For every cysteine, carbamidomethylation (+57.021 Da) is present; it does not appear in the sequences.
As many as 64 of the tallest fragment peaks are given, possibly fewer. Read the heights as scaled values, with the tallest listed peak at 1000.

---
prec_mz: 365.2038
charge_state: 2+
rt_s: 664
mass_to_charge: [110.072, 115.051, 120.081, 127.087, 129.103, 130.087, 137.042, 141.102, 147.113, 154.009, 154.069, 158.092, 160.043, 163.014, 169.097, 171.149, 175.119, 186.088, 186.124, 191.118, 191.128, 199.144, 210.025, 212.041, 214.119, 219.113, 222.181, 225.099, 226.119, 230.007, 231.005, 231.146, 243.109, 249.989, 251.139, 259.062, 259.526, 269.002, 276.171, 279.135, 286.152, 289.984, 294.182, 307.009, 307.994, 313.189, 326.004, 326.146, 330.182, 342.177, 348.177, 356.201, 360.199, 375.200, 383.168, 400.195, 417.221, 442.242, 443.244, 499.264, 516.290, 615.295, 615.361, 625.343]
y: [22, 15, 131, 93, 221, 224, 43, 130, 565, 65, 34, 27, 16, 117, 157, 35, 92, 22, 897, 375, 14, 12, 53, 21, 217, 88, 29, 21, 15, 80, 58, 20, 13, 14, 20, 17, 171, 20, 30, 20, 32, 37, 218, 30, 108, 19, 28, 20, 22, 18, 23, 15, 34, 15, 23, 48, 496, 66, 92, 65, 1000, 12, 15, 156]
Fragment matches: 175.12 (y1), 360.20 (y3), 417.22 (y4), 516.29 (y5), 615.36 (y6), 214.12 (b2), 313.19 (b3), 158.09 (y1-NH3), 286.15 (y2-NH3), 400.20 (y4-NH3), 499.26 (y5-NH3), 186.12 (a2), 356.20 (parent-H2O 2+), 115.05 (internal GG), 171.15 (internal VV-CO), 186.09 (internal GQ), 199.14 (internal VV), 243.11 (internal GGQ), 342.18 (internal VGGQ)
Call: NVVGGQR 99%
Calculated mass: 728.3929 Da | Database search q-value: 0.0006 | Protein's organism: Homo sapiens

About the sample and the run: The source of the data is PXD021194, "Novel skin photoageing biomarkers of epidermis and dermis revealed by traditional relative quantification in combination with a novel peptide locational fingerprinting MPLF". Sample species: Homo sapiens. Digestion enzyme: trypsin. The instrument in this experiment was Q Exactive.